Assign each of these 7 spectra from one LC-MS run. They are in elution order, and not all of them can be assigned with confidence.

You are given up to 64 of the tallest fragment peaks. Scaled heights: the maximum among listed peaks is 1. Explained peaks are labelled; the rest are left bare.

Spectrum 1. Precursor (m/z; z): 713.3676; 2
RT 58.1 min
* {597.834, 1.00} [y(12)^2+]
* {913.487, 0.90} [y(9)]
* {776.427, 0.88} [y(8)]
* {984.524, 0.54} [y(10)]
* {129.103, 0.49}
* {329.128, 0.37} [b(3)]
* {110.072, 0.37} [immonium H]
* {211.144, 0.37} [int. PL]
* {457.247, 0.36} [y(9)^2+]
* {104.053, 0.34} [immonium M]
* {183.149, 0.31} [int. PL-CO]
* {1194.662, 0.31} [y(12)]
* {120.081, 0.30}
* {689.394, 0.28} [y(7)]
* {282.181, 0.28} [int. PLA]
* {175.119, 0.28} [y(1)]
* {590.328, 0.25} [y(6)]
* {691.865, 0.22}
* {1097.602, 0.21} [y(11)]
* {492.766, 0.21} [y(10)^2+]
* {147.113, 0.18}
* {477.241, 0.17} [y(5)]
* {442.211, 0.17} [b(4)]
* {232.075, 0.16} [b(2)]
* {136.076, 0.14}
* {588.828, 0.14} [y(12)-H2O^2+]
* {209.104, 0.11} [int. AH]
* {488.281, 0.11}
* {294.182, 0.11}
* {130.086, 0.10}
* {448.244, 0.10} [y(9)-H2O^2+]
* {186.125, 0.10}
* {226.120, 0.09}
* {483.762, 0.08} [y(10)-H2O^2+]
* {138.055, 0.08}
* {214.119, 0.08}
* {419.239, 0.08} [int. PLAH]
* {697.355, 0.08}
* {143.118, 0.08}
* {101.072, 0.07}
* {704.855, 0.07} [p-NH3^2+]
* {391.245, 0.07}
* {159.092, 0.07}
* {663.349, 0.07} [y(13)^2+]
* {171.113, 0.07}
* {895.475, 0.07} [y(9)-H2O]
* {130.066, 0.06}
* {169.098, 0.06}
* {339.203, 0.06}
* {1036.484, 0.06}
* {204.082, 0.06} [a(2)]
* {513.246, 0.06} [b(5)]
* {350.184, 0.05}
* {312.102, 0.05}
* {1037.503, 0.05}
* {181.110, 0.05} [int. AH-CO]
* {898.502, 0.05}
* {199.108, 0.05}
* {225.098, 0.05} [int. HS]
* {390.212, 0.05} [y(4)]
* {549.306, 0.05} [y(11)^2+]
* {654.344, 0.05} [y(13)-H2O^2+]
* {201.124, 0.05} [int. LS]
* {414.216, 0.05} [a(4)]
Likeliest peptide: (+43.01)-GMPLAHSVLSSGAR (confidence 99%)
Formula: C59H100N20O19S
Precursor mass error: +0.9 ppm

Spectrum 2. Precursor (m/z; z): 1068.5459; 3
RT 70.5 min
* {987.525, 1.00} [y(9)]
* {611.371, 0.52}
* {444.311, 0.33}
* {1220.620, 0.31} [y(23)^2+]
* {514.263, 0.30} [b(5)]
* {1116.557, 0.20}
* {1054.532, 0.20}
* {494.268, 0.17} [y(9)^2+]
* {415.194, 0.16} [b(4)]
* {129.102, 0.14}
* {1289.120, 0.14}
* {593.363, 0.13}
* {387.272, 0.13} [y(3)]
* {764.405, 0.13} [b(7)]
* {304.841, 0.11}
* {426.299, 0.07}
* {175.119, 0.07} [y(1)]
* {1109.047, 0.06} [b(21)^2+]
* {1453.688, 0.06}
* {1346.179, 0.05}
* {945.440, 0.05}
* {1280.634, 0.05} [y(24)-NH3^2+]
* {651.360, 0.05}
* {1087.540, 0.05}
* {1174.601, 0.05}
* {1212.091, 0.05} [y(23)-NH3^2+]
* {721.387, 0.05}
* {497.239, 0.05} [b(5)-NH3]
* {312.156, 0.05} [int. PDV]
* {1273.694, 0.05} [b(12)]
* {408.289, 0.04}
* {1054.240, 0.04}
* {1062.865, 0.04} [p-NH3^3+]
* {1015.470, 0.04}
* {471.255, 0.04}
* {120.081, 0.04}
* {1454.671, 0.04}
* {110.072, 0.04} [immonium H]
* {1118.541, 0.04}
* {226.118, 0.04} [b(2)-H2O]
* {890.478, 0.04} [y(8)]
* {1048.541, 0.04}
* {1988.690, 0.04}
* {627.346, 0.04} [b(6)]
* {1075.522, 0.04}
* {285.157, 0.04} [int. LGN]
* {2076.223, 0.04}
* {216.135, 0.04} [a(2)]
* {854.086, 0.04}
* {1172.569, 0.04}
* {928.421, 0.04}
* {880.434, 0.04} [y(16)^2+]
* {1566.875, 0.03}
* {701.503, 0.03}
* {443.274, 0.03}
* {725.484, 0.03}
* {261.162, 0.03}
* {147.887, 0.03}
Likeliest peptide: (+43.01)-SLGNVIHPDVVVNGGQDQSKEPPYGADVLR (confidence 90%)
Formula: C138H219N41O47
Precursor mass error: +4.7 ppm

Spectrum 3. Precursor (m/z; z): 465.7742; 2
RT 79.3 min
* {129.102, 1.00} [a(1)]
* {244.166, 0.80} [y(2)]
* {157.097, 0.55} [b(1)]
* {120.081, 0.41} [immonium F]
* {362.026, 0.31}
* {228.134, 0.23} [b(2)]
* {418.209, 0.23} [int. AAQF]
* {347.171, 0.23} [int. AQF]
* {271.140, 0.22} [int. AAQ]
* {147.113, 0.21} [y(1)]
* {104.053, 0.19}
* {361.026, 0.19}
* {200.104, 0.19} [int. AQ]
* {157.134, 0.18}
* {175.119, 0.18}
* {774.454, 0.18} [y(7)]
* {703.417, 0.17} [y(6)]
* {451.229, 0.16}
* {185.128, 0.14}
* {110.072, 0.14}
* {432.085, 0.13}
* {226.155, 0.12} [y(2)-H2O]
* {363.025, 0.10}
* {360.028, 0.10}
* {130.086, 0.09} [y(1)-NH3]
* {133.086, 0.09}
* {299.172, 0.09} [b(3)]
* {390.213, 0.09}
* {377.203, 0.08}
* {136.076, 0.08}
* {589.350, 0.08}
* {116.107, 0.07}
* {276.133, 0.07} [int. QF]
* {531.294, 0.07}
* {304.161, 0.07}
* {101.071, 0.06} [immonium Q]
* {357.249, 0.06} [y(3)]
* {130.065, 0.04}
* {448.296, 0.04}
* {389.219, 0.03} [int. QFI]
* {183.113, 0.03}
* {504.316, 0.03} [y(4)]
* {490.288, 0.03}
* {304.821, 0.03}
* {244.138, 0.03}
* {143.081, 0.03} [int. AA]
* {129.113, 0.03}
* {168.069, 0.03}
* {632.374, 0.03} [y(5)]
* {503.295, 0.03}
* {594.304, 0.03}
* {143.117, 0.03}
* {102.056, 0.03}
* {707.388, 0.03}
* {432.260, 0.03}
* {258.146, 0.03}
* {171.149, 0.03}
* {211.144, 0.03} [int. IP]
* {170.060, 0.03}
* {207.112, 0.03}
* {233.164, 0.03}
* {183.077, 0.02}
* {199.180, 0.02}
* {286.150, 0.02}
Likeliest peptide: (+43.01)-LAAQFIPK (confidence 99%)
Formula: C44H71N11O11
Precursor mass error: +0.4 ppm

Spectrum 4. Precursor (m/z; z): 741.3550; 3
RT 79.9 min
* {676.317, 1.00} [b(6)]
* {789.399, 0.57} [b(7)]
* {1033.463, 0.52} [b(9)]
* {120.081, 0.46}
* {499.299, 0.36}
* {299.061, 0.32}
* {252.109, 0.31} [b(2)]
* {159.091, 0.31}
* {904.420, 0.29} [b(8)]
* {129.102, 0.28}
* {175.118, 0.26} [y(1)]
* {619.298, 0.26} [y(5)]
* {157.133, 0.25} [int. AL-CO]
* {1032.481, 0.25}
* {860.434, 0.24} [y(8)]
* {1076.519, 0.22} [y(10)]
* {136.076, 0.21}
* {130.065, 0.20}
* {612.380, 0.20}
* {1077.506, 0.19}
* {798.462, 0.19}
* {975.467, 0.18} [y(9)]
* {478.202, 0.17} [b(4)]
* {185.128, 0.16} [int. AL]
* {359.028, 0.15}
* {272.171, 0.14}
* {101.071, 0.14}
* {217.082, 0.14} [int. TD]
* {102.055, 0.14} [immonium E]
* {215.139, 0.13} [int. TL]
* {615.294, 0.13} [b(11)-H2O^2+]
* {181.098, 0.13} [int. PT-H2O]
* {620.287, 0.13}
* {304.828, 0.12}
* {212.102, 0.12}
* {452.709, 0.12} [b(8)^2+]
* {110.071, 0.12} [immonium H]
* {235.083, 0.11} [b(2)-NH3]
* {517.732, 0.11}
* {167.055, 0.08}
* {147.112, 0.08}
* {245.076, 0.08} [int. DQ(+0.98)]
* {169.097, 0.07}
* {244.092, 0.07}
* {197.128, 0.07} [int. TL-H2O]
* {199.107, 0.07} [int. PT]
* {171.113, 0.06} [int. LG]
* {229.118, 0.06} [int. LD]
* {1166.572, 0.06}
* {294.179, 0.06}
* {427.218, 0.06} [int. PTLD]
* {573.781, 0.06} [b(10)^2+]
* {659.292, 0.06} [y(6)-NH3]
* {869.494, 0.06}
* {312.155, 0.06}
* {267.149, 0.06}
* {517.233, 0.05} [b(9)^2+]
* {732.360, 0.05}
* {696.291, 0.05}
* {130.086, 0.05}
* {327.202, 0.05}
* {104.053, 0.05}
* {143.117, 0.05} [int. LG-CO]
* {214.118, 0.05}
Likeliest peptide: NHPEPTLDQ(+0.98)LTDALGGNLC(+57.02)R (confidence 99%)
Formula: C92H148N28O34S
Precursor mass error: -0.1 ppm

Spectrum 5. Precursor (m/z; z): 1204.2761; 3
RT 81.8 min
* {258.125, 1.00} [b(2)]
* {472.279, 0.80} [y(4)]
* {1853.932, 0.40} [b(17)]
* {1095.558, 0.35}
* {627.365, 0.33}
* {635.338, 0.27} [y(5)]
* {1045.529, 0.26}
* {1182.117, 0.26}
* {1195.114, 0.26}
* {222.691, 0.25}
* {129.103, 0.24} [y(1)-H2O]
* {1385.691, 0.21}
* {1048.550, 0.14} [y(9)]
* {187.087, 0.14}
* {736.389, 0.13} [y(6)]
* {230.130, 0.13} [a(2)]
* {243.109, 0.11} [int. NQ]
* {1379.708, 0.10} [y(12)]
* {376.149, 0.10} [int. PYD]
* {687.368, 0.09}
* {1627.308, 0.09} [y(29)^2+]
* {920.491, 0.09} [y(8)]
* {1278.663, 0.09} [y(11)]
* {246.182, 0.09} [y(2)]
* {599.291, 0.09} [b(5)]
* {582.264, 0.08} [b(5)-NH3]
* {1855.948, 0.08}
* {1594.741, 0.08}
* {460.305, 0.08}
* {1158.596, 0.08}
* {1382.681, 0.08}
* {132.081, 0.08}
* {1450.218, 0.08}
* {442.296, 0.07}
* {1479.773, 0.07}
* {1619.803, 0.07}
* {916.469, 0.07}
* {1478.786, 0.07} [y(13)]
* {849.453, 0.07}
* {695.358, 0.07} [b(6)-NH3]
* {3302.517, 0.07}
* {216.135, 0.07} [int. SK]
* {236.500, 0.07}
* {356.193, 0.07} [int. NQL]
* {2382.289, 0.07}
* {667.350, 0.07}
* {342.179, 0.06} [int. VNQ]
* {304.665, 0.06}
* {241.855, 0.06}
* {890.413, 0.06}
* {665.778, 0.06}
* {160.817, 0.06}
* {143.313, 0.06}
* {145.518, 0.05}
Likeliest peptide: AWVNQLETQTGEASKLPYDVTTEQALTYPEVK with an M+1 precursor (confidence 65%); else AWVNQLETQ(+0.98)TGEASKLPYDVTTEQALTYPEVK (confidence 25%)

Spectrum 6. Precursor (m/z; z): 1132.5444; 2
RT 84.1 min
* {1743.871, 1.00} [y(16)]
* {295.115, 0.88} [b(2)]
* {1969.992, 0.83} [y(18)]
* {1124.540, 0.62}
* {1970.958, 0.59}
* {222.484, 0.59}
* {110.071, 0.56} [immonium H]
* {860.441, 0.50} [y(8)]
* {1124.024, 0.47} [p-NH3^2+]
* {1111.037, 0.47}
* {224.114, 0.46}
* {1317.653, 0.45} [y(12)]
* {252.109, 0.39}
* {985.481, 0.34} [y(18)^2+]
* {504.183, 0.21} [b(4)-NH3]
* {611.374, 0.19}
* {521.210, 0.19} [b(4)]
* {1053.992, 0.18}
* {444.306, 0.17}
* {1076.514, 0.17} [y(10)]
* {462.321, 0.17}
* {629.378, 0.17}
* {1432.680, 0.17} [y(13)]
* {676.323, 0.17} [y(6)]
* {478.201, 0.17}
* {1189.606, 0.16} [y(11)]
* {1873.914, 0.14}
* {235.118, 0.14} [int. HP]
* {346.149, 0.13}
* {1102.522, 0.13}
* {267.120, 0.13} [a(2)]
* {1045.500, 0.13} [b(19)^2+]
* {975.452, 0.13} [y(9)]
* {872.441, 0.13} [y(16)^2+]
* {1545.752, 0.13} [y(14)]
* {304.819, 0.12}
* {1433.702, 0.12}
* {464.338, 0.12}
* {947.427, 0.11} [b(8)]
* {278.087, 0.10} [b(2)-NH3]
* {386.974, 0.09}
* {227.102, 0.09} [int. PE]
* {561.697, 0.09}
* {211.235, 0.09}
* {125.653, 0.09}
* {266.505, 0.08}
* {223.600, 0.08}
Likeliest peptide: (+43.01)-NHPEPTLDQLTDALGGNLC(+57.02)R (confidence 99%)
Formula: C93H150N30O34S
Precursor mass error: +4.0 ppm

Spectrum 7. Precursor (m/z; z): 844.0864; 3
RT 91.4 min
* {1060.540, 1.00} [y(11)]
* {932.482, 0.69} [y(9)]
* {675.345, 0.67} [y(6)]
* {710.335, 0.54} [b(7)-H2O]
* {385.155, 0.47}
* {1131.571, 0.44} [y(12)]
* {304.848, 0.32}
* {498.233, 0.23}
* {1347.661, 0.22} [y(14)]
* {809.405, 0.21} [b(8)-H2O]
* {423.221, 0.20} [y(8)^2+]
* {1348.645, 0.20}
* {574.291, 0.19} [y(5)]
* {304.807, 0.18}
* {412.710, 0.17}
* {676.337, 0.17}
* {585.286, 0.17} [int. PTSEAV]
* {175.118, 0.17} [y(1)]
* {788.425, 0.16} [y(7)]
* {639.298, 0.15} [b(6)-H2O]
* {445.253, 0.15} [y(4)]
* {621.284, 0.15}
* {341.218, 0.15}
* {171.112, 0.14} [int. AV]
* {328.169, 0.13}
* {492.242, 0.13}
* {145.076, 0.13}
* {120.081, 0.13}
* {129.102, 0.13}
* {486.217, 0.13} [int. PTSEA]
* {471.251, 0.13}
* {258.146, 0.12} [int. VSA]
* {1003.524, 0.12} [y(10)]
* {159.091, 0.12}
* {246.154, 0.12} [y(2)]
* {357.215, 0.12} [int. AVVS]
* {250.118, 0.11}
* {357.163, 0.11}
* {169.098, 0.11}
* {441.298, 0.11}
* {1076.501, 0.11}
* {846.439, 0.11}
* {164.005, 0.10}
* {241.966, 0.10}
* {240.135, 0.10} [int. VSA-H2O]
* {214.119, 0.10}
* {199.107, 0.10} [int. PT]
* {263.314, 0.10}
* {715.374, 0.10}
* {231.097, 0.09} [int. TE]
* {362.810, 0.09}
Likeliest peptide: Q(+0.98)LPTSEAVVSAVSEAGASGITEAQAR (confidence 80%); else QLPTSEAVVSAVSEAGASGITEAQAR with an M+1 precursor (confidence 10%)
The 1 Da shift has two readings: isotope or deamidation.

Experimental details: Origin (species): Homo sapiens. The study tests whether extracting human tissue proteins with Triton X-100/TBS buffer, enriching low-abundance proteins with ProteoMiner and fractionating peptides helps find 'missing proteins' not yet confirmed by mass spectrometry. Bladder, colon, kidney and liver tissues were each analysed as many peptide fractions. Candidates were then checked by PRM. Conditions of this sample: material: liver tissue; method: LC-MS/MS, Q Exactive HF. For digestion, trypsin was used. Fragmentation | HCD.